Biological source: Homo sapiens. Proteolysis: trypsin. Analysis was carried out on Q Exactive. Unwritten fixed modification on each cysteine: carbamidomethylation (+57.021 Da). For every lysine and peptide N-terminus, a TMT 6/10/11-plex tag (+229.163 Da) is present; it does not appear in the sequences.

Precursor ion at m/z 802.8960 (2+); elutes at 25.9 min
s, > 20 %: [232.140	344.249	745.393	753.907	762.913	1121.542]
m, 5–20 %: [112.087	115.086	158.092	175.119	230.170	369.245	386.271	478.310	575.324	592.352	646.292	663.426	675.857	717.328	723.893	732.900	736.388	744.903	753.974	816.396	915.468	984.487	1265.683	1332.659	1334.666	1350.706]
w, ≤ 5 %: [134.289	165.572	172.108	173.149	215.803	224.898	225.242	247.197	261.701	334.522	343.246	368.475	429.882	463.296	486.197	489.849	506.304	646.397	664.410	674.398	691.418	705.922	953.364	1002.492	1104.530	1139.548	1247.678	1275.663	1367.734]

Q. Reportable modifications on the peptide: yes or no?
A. Yes, specifically phosphorylation on S3.

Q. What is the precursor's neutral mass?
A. 1603.777 Da. Working: subtract the proton mass 1.00728 from the m/z, then multiply by 2.

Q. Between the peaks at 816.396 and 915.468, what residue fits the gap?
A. A difference of 99.072 is observed; it matches valine (V), residue mass 99.068.

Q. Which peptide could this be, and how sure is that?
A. RHS(ph)VVAGGGGGEGR 0.99

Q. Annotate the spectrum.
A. 175.119 [y_1]; 232.140 [y_2]; 646.292 [y_8]; 717.328 [y_9]; 816.396 [y_10]; 915.468 [y_11]; 386.271 [b_1]; 158.092 [y_1-NH3]; 984.487 [y_12-H3PO4]; 1121.542 [y_13-H3PO4]; 506.304 [b_2-NH3]; 592.352 [b_3-H3PO4]; 691.418 [b_4-H3PO4]; 753.907 [prec-H3PO4²⁺]; 112.087 [imm. R-NH3]; 230.170 [intact tag]

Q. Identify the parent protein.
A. La-related protein 1 (LARP1, Q6PKG0), residues 1038 to 1051.